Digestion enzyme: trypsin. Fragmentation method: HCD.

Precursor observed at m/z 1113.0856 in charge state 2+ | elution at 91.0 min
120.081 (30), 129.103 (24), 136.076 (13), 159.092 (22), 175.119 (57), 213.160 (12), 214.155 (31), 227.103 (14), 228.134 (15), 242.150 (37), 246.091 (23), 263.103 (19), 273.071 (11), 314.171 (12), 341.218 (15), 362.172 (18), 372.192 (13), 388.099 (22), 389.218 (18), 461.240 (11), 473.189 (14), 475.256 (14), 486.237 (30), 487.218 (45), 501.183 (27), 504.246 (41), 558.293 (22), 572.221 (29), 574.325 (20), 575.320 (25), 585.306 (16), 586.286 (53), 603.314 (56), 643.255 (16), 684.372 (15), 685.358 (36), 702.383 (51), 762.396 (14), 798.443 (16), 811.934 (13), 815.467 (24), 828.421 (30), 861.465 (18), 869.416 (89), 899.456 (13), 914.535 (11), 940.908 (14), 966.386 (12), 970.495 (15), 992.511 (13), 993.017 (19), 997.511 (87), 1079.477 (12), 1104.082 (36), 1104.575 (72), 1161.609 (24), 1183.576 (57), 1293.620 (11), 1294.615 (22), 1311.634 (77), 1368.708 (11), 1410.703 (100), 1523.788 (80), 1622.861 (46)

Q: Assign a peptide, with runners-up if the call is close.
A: QLFDVVIVQADKPSFFTDR [secure, 99%]

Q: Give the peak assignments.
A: 175.119 = y1; 869.416 = y7; 997.511 = y8; 1183.576 = y10; 1311.634 = y11; 1410.703 = y12; 1523.788 = y13; 762.396 = y13++; 1622.861 = y14; 811.934 = y14++; 861.465 = y15++; 992.511 = y17++; 242.150 = b2; 389.218 = b3; 504.246 = b4; 603.314 = b5; 702.383 = b6; 815.467 = b7; 914.535 = b8; 1293.620 = y11-H2O; 1294.615 = y11-NH3; 372.192 = b3-NH3; 486.237 = b4-H2O; 487.218 = b4-NH3; 585.306 = b5-H2O; 586.286 = b5-NH3; 684.372 = b6-H2O; 685.358 = b6-NH3; 798.443 = b7-NH3; 214.155 = a2; 575.320 = a5; 1104.082 = p-H2O++; 1104.575 = p-NH3++; 213.160 = internal VI; 228.134 = internal VQ; 263.103 = internal FD; 314.171 = internal DVV; 341.218 = internal IVQ; 362.172 = internal FDV; 461.240 = internal FDVV; 475.256 = internal LFDV; 120.081 = imm(F); 993.017 = y17++ iso1

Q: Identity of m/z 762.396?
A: For m/z 762.396, the assignment is y13++: the last 13 residues (IVQADKPSFFTDR), charge 2+.